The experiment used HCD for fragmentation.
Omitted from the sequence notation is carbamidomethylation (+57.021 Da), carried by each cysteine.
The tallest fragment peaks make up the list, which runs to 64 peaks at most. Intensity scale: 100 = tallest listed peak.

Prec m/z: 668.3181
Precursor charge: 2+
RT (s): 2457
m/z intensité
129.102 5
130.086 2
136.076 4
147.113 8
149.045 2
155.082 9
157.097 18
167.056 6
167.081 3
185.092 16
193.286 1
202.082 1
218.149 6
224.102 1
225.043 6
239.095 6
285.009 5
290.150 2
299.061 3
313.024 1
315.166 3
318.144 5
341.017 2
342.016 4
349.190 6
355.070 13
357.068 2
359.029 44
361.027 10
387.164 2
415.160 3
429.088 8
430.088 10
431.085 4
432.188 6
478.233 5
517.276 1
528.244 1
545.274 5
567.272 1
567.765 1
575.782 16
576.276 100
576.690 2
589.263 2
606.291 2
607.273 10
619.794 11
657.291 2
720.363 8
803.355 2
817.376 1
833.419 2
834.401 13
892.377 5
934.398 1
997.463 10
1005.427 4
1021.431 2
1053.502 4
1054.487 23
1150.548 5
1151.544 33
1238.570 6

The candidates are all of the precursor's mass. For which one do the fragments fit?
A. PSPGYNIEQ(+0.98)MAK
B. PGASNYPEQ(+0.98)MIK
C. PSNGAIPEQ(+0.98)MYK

Result: A, PSPGYNIEQ(+0.98)MAK.

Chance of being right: 0.99
Annotation: 129.10: y(1)-H2O; 130.09: y(1)-NH3; 136.08: imm. Y; 147.11: y(1); 155.08: int. PG; 157.10: a(2); 167.08: b(2)-H2O; 185.09: b(2); 218.15: y(2); 318.14: int. PGY; 349.19: y(3); 432.19: int. PGYN; 478.23: y(4); 545.27: int. PGYNI; 567.27: y(10)-H2O++; 567.77: y(10)-NH3++; 576.28: y(10)++; 589.26: y(5)-H2O; 607.27: y(5); 619.79: y(11)++; 720.36: y(6); 817.38: y(7)-NH3; 834.40: y(7); 997.46: y(8); 1054.49: y(9); 1151.54: y(10); 1238.57: y(11)